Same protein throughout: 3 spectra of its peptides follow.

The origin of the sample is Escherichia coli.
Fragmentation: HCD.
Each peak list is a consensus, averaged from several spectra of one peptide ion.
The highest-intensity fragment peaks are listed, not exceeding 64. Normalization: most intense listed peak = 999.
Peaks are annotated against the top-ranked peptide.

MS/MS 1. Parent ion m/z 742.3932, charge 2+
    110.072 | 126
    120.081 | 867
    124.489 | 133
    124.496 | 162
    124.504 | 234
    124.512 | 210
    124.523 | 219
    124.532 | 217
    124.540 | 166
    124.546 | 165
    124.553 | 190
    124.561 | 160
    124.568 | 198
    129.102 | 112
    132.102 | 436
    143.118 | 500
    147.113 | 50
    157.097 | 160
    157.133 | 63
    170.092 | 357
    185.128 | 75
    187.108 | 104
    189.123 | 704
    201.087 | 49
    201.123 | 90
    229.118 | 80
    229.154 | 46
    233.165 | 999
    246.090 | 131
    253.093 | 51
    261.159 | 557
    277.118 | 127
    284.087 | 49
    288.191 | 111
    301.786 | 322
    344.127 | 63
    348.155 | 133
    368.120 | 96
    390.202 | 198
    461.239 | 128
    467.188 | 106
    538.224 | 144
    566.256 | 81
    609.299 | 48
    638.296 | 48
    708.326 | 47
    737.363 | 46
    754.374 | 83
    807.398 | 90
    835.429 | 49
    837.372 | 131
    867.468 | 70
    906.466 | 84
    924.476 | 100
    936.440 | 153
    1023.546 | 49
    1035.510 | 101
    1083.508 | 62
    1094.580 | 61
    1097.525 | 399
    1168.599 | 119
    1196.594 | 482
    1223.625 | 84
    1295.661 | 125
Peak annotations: 132.102 = y1, 189.123 = y2, 288.191 = y3, 754.374 = y7, 924.476 = y9, 1023.546 = y10, 1094.580 = y11, 1223.625 = y12, 261.159 = b2, 390.202 = b3, 461.239 = b4, 867.468 = b8, 1097.525 = b10, 1196.594 = b11, 1295.661 = b12, 906.466 = y9-H2O, 233.165 = a2, 1168.599 = a11, 129.102 = int(VG-CO), 157.097 = int(VG), 201.087 = int(EA), 253.093 = int(HD), 277.118 = int(FE), 348.155 = int(FEA), 368.120 = int(HDD), 467.188 = int(HDDV), 110.072 = imm. H, 120.081 = imm. F
Potential peptides: {"LFEAVGLHDDVVGL": "99%"}

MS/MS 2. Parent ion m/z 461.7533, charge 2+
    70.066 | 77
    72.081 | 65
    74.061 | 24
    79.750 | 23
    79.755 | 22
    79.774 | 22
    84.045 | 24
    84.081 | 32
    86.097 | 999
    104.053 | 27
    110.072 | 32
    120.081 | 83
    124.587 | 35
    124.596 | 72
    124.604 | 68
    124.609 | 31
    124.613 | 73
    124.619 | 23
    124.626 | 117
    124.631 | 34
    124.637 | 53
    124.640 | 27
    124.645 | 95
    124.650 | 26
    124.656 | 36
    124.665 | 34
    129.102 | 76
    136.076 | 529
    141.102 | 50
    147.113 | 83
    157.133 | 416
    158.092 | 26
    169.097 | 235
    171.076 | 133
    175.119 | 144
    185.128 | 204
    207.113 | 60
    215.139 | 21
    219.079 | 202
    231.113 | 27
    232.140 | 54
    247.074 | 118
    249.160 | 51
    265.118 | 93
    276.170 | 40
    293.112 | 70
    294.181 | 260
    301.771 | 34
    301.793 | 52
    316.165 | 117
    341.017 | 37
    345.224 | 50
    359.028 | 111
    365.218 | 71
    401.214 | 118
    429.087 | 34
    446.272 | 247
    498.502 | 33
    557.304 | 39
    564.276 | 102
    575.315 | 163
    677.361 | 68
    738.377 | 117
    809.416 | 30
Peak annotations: 175.119 = y1, 232.140 = y2, 345.224 = y3, 446.272 = y4, 575.315 = y5, 738.377 = y6, 809.416 = y7, 185.128 = b2, 158.092 = y1-NH3, 557.304 = y5-H2O, 157.133 = a2, 215.139 = int(TL), 265.118 = int(YE-CO), 293.112 = int(YE), 74.061 = imm. T, 84.045 = imm. E-H2O, 86.097 = imm. L/I, 136.076 = imm. Y
Potential peptides: {"LAYETLGR": "99%"}

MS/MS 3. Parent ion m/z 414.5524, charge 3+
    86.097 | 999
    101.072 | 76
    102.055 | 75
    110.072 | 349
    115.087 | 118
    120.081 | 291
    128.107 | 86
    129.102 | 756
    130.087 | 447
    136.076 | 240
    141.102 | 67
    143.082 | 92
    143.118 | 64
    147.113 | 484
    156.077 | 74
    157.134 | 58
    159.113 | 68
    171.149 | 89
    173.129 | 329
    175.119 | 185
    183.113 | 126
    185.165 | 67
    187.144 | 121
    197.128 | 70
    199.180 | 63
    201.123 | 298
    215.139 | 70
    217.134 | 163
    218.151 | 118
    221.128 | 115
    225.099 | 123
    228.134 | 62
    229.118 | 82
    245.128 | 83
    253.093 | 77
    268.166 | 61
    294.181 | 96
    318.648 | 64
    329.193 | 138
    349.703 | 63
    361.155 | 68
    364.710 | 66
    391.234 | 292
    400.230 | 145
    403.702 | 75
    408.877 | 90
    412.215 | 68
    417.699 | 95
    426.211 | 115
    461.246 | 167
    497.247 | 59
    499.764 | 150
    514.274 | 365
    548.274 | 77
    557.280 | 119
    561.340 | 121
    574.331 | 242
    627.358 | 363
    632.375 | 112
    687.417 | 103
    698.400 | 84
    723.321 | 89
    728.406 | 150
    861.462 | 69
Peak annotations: 147.113 = y1, 294.181 = y2, 391.234 = y3, 561.340 = y5, 698.400 = y6, 349.703 = y6++, 861.462 = y7, 499.764 = y8++, 557.280 = y9++, 426.211 = b7++, 548.274 = b9++, 129.102 = y1-H2O, 130.087 = y1-NH3, 361.155 = b6-NH3++, 417.699 = b7-NH3++, 408.877 = p-NH3+++, 217.134 = int(PF-CO), 225.099 = int(N[Deamidated]H-CO), 245.128 = int(PF), 253.093 = int(N[Deamidated]H), 268.166 = int(GLP), 86.097 = imm. L/I, 110.072 = imm. H, 120.081 = imm. F, 136.076 = imm. Y
Potential peptides: {"KN[Deamidated]HYHGLPFK": "99%"}

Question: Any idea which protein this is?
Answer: Glutamate synthase [NADPH] large chain (gltB, P09831).

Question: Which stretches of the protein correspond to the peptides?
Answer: LAYETLGR (677-684), LFEAVGLHDDVVGL (730-743), KNHYHGLPFK (1126-1135).

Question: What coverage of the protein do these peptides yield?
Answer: Coverage 2% (32/1486 residues).